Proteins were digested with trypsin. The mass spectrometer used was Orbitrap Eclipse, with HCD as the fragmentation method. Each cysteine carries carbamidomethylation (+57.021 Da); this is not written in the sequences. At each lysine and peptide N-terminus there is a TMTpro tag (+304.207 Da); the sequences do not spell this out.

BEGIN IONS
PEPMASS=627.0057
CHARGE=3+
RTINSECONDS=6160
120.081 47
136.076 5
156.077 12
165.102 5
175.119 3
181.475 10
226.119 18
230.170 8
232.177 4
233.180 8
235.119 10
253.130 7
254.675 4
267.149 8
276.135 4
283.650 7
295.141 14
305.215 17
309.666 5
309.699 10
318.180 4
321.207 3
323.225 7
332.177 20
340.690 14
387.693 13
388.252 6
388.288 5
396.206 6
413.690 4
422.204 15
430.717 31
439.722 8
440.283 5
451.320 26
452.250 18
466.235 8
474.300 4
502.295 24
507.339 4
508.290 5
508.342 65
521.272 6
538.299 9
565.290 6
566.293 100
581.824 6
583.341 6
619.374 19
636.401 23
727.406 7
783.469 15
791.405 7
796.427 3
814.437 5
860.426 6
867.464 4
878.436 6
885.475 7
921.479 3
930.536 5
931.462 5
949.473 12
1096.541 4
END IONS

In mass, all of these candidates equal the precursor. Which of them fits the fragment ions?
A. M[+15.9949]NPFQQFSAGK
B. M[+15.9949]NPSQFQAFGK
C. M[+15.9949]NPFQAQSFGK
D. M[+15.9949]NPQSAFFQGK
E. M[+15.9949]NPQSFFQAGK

M[+15.9949]NPQSAFFQGK, listed as D. Per candidate, the matched b and y ions number 5 for A, 6 for B, 5 for C, 12 for D and 7 for E.

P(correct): 0.99
Labelled peaks:
- immonium F, 120.08
- int PQ, 226.12
- y2(2+), 254.68
- int FQ, 276.14
- tag ion, 305.22
- y1, 451.32
- b1, 452.25
- b2-CH4SO, 502.30
- y2, 508.34
- a2, 538.30
- b2, 566.29
- y3-NH3, 619.37
- y3, 636.40
- b4-CH4SO, 727.41
- y4, 783.47
- b4, 791.41
- b5-CH4SO, 814.44
- b5-H2O, 860.43
- b5, 878.44
- b6-CH4SO, 885.48
- a6, 921.48
- y5, 930.54
- b6-H2O, 931.46
- b6, 949.47
- b7, 1096.54